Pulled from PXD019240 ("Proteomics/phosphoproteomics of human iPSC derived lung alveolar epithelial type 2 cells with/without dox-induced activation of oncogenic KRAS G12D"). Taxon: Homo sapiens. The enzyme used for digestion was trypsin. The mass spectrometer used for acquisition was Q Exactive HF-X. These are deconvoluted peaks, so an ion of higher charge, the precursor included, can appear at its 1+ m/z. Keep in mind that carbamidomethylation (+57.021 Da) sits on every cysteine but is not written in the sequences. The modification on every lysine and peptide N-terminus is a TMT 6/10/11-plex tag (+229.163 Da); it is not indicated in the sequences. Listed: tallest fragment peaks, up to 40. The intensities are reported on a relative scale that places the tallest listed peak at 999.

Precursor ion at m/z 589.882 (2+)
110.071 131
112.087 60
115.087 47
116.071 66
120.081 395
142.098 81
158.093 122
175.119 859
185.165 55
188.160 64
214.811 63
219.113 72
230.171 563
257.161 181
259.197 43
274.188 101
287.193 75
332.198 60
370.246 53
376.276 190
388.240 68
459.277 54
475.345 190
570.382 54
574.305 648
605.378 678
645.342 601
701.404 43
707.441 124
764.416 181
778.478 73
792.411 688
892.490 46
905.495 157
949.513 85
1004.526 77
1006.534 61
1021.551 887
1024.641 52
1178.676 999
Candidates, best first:
  LAGVHALLR (98%)
PTMs: only the fixed ones
Elemental formula: C51[13C]4H96N15[15N]O12
Monoisotopic mass: 1177.7498 Da
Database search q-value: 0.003
Source protein: Vacuolar protein sorting-associated protein 51 homolog (VPS51, Q9UID3)
Position in protein: 167-175
Protein's organism: Homo sapiens
Residues the ladder does not order: L1-V4
Labelled peaks: 110.071 -> imm H; 112.087 -> imm R-NH3; 158.093 -> y1-NH3; 175.119 -> y1; 230.171 -> tag ion; 570.382 -> b4; 707.441 -> b5; 778.478 -> b6